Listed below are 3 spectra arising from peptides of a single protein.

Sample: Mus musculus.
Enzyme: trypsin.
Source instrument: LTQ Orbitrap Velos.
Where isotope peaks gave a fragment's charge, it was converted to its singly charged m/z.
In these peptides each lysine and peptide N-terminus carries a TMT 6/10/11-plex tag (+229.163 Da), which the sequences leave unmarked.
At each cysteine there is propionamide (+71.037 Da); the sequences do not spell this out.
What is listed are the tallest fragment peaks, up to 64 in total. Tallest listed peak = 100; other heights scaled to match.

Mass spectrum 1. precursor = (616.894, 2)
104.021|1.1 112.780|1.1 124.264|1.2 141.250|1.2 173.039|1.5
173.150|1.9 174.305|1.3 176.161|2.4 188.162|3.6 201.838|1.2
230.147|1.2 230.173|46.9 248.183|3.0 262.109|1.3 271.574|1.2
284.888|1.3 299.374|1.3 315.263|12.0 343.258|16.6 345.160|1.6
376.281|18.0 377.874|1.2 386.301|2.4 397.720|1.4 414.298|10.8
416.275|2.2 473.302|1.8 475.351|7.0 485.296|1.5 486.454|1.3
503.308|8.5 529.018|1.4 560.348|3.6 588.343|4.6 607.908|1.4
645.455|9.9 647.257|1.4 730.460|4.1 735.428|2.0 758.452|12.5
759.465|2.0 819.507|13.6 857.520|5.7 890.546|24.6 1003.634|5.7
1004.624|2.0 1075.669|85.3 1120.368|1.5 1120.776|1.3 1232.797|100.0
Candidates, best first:
1. LACGLVK (prob. 99%)
Fragment ions: 230.173 intact tag, 315.263 a1, 343.258 b1, 376.281 y1, 386.301 a2, 414.298 b2, 475.351 y2, 560.348 a3, 588.343 b3, 645.455 y4, 730.460 a5, 758.452 b5, 819.507 y5, 857.520 b6, 890.546 y6, 1232.797 precursor

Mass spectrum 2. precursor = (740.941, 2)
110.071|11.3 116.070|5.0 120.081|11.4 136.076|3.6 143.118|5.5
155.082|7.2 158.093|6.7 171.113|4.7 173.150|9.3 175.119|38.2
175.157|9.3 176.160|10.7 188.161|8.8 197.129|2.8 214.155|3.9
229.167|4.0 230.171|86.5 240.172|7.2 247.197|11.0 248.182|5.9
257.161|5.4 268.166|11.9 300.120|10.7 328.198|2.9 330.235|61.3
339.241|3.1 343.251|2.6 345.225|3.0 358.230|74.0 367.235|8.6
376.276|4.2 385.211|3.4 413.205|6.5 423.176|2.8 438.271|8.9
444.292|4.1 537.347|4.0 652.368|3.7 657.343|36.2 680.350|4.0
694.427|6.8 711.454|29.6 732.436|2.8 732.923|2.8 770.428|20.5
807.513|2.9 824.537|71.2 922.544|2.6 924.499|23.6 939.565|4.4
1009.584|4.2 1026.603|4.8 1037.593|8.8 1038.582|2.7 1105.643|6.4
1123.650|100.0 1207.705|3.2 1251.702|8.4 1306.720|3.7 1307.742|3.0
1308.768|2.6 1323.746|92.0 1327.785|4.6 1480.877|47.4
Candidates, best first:
1. QPSDLPGIVAVR (prob. 99%)
Fragment ions: 143.118 int(GI-CO), 155.082 int(PG), 158.093 y1-NH3, 171.113 int(GI), 175.119 y1, 230.171 intact tag, 257.161 y2-NH3, 268.166 int(LPG), 300.120 int(PSD), 328.198 y3-NH3, 330.235 a1, 345.225 y3, 358.230 b1, 367.235 int(PGIV), 413.205 int(PSDL), 438.271 int(PGIVA), 444.292 y4, 657.343 b4, 694.427 y7-NH3, 711.454 y7, 770.428 b5, 807.513 y8-NH3, 824.537 y8, 922.544 y9-NH3, 924.499 b7, 939.565 y9, 1026.603 y10, 1037.593 b8, 1105.643 y11-H2O, 1123.650 y11, 1480.877 precursor

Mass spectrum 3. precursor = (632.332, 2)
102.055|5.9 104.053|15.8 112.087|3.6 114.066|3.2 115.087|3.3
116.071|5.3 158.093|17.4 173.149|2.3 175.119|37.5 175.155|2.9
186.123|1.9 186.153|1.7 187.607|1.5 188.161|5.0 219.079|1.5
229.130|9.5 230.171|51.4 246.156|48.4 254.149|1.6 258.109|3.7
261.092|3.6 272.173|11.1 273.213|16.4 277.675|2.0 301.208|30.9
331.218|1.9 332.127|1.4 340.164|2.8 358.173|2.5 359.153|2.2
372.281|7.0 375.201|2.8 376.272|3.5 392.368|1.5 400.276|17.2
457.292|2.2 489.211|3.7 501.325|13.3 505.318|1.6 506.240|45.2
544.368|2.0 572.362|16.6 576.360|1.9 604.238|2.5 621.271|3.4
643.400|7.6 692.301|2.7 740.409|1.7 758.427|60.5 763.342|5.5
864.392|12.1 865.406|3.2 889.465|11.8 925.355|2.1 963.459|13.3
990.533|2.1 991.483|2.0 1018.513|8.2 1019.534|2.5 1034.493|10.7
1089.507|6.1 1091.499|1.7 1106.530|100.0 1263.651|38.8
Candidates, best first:
1. AVTAADMEAR (prob. 99%)
Fragment ions: 102.055 imm E, 104.053 imm M, 112.087 imm R-NH3, 158.093 y1-NH3, 175.119 y1, 229.130 y2-NH3, 230.171 intact tag, 246.156 y2, 258.109 int(AAD), 261.092 int(ME), 273.213 a1, 301.208 b1, 332.127 int(MEA), 358.173 y3-NH3, 372.281 a2, 375.201 y3, 400.276 b2, 489.211 y4-NH3, 501.325 b3, 506.240 y4, 544.368 a4, 572.362 b4, 604.238 y5-NH3, 621.271 y5, 643.400 b5, 692.301 y6, 740.409 b6-H2O, 758.427 b6, 763.342 y7, 864.392 y8, 889.465 b7, 963.459 y9, 1018.513 b8, 1263.651 precursor

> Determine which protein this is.
Calpain-5 (Capn5, O08688).

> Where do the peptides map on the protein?
AVTAADMEAR (234-243), LACGLVK (244-250), QPSDLPGIVAVR (619-630).

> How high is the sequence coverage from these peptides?
Of the 640 residues in the protein, the peptides cover 29, or 5%.